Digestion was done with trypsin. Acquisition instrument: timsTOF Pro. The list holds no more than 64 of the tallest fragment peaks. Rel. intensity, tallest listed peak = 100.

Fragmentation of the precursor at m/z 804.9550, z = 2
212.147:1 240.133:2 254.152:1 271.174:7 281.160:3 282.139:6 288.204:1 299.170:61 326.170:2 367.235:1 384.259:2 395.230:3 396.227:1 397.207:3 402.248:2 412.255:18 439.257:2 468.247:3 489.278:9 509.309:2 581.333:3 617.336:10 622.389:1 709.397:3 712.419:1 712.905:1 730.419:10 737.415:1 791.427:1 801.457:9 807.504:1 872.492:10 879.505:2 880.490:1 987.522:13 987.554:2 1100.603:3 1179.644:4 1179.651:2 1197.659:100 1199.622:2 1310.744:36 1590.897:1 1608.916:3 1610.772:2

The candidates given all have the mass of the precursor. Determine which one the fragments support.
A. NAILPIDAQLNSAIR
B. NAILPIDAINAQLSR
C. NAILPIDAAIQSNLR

C, NAILPIDAAIQSNLR. The number of matched b and y ions is 13 for A, 12 for B and 18 for C.

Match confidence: 99%
Matched peaks: a3 at 271.174; b3-H2O at 281.160; y2 at 288.204; b3 at 299.170; internal PID at 326.170; a4 at 384.259; b4-NH3 at 395.230; internal PIDA at 397.207; y3 at 402.248; b4 at 412.255; internal LPID at 439.257; internal PIDAA at 468.247; y4 at 489.278; b5 at 509.309; internal PIDAAI at 581.333; y5 at 617.336; b6 at 622.389; y13 2+ at 712.419; y6 at 730.419; b7 at 737.415; b8-NH3 at 791.427; y7 at 801.457; y8 at 872.492; b9 at 879.505; y9 at 987.522; y10 at 1100.603; y11-H2O at 1179.651; y11 at 1197.659; y12 at 1310.744; prec at 1608.916